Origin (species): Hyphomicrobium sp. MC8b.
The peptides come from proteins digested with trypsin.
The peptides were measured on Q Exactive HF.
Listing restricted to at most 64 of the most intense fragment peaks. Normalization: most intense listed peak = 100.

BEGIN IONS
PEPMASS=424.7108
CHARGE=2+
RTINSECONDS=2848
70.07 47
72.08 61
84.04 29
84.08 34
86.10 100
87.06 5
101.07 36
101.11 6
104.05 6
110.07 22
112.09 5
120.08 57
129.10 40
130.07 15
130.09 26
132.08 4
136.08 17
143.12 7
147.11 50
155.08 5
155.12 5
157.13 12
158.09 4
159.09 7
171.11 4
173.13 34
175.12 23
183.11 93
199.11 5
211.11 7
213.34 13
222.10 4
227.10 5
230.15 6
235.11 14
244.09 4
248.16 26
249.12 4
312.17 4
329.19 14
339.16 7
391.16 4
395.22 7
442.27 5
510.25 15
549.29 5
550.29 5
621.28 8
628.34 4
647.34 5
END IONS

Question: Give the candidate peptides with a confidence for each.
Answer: [Gln->pyro-Glu]-QVQDFTK
How sure: 0.99

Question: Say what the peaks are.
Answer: 72.08: imm(V); 84.04: a1; 84.08: imm(K-NH3); 101.07: imm(Q); 101.11: imm(K); 120.08: imm(F); 129.10: y1-H2O; 130.09: y1-NH3; 147.11: y1; 183.11: a2; 211.11: b2; 230.15: y2-H2O; 244.09: int QD; 248.16: y2; 249.12: int FT; 339.16: b3; 391.16: int QDF; 395.22: y3; 510.25: y4; 621.28: y5-NH3